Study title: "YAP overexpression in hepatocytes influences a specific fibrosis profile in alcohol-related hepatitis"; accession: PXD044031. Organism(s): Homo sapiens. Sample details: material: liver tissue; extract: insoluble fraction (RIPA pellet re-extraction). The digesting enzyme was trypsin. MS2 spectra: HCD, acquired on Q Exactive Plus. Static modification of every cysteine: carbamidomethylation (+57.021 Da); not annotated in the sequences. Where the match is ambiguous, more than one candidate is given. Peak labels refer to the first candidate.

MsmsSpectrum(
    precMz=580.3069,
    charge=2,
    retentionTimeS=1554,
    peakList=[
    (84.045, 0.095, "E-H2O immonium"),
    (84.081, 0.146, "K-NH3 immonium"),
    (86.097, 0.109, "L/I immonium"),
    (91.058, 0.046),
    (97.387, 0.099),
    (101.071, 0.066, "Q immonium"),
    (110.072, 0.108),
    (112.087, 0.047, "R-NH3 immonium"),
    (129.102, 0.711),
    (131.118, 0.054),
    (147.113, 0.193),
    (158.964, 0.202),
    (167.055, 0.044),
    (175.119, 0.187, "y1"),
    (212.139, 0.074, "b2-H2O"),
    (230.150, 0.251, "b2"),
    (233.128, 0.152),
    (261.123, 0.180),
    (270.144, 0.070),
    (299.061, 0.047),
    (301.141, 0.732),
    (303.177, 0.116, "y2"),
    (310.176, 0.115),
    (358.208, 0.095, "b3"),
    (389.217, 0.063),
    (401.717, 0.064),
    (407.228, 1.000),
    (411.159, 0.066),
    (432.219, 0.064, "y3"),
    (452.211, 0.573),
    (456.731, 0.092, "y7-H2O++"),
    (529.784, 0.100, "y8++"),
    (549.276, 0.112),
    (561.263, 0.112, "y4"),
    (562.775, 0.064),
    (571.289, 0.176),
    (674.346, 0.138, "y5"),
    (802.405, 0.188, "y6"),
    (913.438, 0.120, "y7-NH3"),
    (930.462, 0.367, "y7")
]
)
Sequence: TKQQIEEQR, very high
PTMs: none
Elemental formula: C47H82N16O18
Share of listed intensity explained: 33%
Cleavages seen: 8 of 8
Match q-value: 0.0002
Source protein: Flotillin-1 (FLOT1, O75955)
Taxon: Homo sapiens
Residues whose order the peaks leave open: none